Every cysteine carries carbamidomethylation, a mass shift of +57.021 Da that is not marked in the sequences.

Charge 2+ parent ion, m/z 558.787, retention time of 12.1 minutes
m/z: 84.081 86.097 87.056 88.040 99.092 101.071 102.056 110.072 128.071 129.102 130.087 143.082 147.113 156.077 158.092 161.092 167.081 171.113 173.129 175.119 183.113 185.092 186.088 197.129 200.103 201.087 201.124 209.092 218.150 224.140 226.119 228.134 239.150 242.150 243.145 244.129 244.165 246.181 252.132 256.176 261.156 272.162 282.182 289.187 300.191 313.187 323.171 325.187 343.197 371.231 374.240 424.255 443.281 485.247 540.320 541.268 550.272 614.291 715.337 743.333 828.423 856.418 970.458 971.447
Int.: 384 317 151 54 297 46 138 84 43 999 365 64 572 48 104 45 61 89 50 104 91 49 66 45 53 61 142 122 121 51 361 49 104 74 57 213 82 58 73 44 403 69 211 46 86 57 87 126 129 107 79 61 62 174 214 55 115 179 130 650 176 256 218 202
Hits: {"VRNDEELNK": "firm, 99%"}
Modifications: none; Theoretical neutral mass: 1115.5571 Da; Intensity explained: 59%; Backbone bonds with an ion: 6 of 8; Precursor neutral mass: 1115.559 Da; Cleavage: one end was not made by the enzyme; Order taken from the database: V1-R2, N3-D4
Fragment matches: 129.10 y1-H2O, 743.33 b6, 147.11 y1, 261.16 y2, 84.08 immonium K-NH3, 130.09 y1-NH3, 86.10 immonium L/I, 856.42 b7, 970.46 b8, 244.13 y2-NH3, 614.29 b5, 828.42 a7, 485.25 b4, 87.06 immonium N, 102.06 immonium E, 715.34 a6, 550.27 prec-NH3++, 239.15 b2-NH3, 374.24 y3, 243.15 y2-H2O, 88.04 immonium D, 256.18 b2

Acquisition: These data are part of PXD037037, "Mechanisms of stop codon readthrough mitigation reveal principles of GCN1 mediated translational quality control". Species in the dataset: Caenorhabditis elegans and Homo sapiens. Proteolysis was carried out with trypsin. Mass spectrometer Q Exactive HF, fragmentation HCD.